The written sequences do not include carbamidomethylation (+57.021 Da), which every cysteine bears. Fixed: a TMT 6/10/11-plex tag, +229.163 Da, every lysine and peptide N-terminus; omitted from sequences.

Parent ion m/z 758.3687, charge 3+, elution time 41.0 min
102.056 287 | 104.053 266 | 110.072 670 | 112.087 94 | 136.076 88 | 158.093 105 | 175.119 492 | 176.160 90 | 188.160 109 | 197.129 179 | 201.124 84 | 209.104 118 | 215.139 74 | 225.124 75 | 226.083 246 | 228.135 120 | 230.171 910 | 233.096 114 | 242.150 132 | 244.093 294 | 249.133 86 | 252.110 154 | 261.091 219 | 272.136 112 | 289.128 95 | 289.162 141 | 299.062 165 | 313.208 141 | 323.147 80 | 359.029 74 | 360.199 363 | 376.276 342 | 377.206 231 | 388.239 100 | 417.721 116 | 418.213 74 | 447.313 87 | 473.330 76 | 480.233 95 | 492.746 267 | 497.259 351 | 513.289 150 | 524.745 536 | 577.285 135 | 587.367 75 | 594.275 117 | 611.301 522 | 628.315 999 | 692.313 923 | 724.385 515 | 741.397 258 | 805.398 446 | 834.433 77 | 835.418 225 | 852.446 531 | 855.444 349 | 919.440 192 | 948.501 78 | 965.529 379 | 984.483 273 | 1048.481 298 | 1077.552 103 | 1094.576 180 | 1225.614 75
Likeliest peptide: M[Oxidation]E[Methyl]GDLNEMEIQLNHANR
Certainty: probable
Chemical formula: C90[13C]4H154N27[15N]O33S2 | Error: +2.8 ppm | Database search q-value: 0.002
Ion assignments:
628.32 → b4-CH4SO
692.31 → b4
230.17 → tag ion
110.07 → imm H
852.45 → y7
611.30 → y5
724.39 → y6
175.12 → y1
805.40 → b5
965.53 → y8
360.20 → y3
497.26 → y4
855.44 → b6-CH4SO
1048.48 → b7
244.09 → internal NE
102.06 → imm E
984.48 → b7-CH4SO
104.05 → imm M
741.40 → b5-CH4SO
226.08 → internal NE-H2O
377.21 → b1
835.42 → y7-NH3
261.09 → internal EM
919.44 → b6
1094.58 → y9
252.11 → internal NH
513.29 → b3-CH4SO
289.16 → y2
577.29 → b3
242.15 → internal IQ
228.14 → internal LN
209.10 → internal HA
594.28 → y5-NH3
233.10 → internal EM-CO
272.14 → y2-NH3
158.09 → y1-NH3
1077.55 → y9-NH3
480.23 → y4-NH3
112.09 → imm R-NH3
249.13 → y4 2+
323.15 → internal NHA
948.50 → y8-NH3
1225.61 → y10
418.21 → y7-NH3 2+

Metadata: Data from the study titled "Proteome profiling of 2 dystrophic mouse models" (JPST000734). Species of origin: Mus musculus. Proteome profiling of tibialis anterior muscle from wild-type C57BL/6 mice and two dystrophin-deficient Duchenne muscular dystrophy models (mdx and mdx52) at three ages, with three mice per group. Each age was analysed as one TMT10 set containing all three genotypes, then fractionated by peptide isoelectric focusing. Recorded for this sample: strain: C57BL/6 background; material: tibialis anterior muscle; health: mixed: healthy and Duchenne muscular dystrophy models; time: 16 weeks of age; multiplexed genotypes: wild type, mdx, mdx52 (3 mice each); fraction: IEF fraction 63. The enzyme used for digestion was trypsin. Instrument used: Q Exactive. Fragmentation used: HCD.